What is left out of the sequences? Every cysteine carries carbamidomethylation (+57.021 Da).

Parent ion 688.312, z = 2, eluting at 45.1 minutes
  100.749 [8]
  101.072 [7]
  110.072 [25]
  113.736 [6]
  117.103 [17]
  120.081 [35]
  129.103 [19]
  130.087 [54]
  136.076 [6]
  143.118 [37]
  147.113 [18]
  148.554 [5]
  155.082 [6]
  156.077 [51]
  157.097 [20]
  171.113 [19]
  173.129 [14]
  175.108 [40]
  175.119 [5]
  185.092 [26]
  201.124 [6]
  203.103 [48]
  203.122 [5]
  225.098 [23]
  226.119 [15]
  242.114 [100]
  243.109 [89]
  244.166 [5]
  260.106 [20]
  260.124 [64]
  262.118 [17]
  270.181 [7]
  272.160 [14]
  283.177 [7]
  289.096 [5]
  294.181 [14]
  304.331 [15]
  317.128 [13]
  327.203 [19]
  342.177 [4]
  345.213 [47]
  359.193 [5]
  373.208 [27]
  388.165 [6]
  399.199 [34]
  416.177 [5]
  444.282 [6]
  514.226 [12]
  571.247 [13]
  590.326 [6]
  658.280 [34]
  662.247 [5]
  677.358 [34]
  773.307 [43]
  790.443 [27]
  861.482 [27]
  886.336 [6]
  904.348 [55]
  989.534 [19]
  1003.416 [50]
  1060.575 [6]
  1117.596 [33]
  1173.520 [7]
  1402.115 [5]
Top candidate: TTGIVMDSGDGVSH (very strong)
Modifications: none
Formula: C55H90N16O23S
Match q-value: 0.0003
Observed mass: 1374.609 Da
Peptide ends: one end was not made by the enzyme
Order not fixed by the main ion series: none
Marked peaks: imm. H = 110.07 | int(GV-CO) = 129.10 | int(GI-CO) = 143.12 | y1 = 156.08 | int(GV) = 157.10 | int(GI) = 171.11 | a2 = 175.11 | b2-H2O = 185.09 | b2 = 203.10 | y2-H2O = 225.10 | b3-H2O = 242.11 | y2 = 243.11 | b3 = 260.12 | int(GIV) = 270.18 | int(TGI) = 272.16 | y3 = 342.18 | a4 = 345.21 | b4 = 373.21 | y4 = 399.20 | y5 = 514.23 | y6 = 571.25 | y7 = 658.28 | y8 = 773.31 | y9-H2O = 886.34 | y9 = 904.35 | y10 = 1003.42 | y12 = 1173.52

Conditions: enzyme=trypsin. Spectra from Q Exactive.